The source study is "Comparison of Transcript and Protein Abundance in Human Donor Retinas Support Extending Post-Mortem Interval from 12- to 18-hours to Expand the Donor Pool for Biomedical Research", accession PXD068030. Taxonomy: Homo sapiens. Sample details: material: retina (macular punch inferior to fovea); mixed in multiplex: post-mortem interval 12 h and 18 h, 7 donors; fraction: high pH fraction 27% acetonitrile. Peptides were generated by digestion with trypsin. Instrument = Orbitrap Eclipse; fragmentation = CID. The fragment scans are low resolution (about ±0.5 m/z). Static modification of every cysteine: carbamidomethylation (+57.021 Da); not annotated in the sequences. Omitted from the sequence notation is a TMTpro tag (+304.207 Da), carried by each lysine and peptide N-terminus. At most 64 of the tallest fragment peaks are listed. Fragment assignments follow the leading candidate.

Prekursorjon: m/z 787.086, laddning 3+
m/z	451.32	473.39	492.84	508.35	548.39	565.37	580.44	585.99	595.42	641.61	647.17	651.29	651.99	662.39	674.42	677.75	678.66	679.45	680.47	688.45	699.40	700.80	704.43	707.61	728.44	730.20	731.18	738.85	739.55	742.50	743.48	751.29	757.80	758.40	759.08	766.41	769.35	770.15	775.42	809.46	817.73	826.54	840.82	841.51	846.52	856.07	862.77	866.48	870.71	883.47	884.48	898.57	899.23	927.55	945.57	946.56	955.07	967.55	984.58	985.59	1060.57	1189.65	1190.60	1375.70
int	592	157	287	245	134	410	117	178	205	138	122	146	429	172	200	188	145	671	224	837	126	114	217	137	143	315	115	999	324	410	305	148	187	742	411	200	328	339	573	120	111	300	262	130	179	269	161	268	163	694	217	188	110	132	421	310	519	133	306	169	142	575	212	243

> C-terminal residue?
It is lysine (K).

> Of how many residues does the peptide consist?
Number of residues: 15.

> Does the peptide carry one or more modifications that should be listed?
No.

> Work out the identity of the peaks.
y1 +K 451.32 | y2 +N 565.37 | y3 +N 679.45 | y4 +F 826.54 | y5 +G 883.47 | y6 +T 984.58 | y6²⁺ 492.84 | y7²⁺ +W 585.99 | b4 775.42 | b5 +A 846.52 | b6 +V 945.57 | b7 +D 1060.57 | b8 +E 1189.65 | b8²⁺ 595.42 | b9 +W 1375.70 | b9²⁺ 688.45 | b10²⁺ +T 738.85 | b14²⁺ 955.07 | y2-NH3 548.39 | y3-NH3 662.39 | y4-NH3 809.46 | y5-NH3 866.48 | y6-NH3 967.55 | b6-H2O 927.55 | b11-H2O²⁺ 758.40 | y3 iso1 680.47 | y5 iso1 884.48 | b6 iso1 946.56 | y6 iso1 985.59 | b8 iso1 1190.60

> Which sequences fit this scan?
1) ILEDAVDEWTGFNNK, 99%

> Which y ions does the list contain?
y1, y2, y3, y4, y5, y6 and y7.

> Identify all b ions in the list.
b4, b5, b6, b7, b8, b9, b10 and b14.